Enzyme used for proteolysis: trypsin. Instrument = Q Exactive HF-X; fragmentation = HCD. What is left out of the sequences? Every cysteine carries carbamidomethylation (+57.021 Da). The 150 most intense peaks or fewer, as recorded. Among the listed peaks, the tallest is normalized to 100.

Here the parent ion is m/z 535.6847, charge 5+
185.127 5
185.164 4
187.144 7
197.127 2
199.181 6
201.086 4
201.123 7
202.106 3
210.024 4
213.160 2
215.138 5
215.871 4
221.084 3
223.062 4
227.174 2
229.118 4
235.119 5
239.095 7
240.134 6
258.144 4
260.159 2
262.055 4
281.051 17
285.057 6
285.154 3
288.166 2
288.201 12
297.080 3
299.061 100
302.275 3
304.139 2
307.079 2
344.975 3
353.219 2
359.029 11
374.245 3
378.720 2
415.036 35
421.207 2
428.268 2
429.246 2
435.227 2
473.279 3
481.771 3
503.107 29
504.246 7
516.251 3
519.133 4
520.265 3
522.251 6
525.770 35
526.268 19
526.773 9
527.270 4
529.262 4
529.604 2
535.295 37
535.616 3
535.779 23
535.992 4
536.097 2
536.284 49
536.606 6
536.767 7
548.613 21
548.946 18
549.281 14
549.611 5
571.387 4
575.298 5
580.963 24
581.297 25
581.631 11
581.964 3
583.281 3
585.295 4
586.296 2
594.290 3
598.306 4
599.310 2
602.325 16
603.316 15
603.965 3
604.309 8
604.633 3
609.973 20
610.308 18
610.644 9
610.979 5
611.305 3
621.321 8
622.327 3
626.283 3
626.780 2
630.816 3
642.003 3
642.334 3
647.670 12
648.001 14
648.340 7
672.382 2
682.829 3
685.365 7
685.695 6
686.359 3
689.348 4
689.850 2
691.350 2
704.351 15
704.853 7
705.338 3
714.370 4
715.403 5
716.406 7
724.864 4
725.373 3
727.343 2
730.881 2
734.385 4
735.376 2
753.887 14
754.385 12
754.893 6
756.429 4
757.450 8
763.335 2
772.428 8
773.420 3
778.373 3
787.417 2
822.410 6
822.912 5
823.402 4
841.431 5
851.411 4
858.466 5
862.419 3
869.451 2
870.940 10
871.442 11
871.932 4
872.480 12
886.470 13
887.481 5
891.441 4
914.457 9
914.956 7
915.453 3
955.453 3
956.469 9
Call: EKYTVLISPHVNKDARDQYEIR
Certainty: very strong, 99%
Modifications: none | Chemical formula: C118H188N34O37 | Cleavages seen: 14 of 21 | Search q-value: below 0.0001 | Precursor neutral mass: 2673.387 Da | Order not fixed by the main ion series: E1-K2, N12-K13, A15-R16, D17-E20, I21-R22
Fragment annotation: b2-H2O 240.134, b2 258.144, y2 288.201, b3 421.207, b4-H2O 504.246, b4 522.251, y8(2+) 525.770, y8(2+) M+1 526.268, y8(2+) M+2 526.773, y8(2+) M+3 527.270, y13(3+) 548.613, y13(3+) M+1 548.946, y13(3+) M+2 549.281, y13(3+) M+3 549.611, y14(3+) 580.963, y14(3+) M+1 581.297, y14(3+) M+2 581.631, y14(3+) M+3 581.964, y9(2+) 583.281, b5-H2O 603.316, y15(3+) 609.973, y15(3+) M+1 610.308, y15(3+) M+2 610.644, y15(3+) M+3 610.979, b5 621.321, b5 M+1 622.327, y16(3+) 647.670, y16(3+) M+1 648.001, y16(3+) M+2 648.340, y17(3+) 685.365, y17(3+) M+1 685.695, internal PHVNKD 691.350, y11(2+) 704.351, y11(2+) M+1 704.853, b6-H2O 716.406, y12(2+) 753.887, y12(2+) M+1 754.385, y12(2+) M+2 754.893, y13(2+) 822.410, y13(2+) M+1 822.912, y6 823.402, y14-NH3(2+) 862.419, y14(2+) 870.940, y14(2+) M+1 871.442, y15(2+) 914.457, y15(2+) M+1 914.956, y15(2+) M+2 915.453
Another precursor seems to contribute: ALNGIEIQGR (2+, m/z 535.80): b2 185.127, y4 473.279, y5 602.325, y6 715.403, y7 772.428, y8 886.470